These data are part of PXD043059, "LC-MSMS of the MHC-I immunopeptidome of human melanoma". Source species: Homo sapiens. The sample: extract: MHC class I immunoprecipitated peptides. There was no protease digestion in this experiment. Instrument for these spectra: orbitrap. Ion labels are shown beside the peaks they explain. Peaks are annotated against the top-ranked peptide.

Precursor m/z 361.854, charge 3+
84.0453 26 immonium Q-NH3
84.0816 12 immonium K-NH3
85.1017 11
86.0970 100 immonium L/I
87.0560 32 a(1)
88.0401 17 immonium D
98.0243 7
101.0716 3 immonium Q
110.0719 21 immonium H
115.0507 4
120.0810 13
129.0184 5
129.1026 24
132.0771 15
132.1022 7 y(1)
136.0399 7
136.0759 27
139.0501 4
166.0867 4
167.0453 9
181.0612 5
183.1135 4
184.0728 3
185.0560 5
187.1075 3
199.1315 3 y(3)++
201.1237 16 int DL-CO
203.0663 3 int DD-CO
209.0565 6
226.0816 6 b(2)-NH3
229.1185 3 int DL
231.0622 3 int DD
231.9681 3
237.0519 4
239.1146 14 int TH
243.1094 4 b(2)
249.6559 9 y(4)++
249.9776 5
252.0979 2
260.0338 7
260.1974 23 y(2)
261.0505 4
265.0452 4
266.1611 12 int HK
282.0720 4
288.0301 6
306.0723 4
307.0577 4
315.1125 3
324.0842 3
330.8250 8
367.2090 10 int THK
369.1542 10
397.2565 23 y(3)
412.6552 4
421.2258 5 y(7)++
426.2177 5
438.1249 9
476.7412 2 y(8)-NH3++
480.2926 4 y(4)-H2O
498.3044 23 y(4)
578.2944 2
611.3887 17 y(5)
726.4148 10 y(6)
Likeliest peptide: NQDDLTHKL (confidence 99%)
Formula: C45H74N14O17; Explained intensity: 63%; Source protein: DNA-directed RNA polymerase II subunit RPB1 (POLR2A, P24928); Location: 272-280; Precursor neutral mass: 1082.540 Da; Residues the ladder does not order: N1-Q2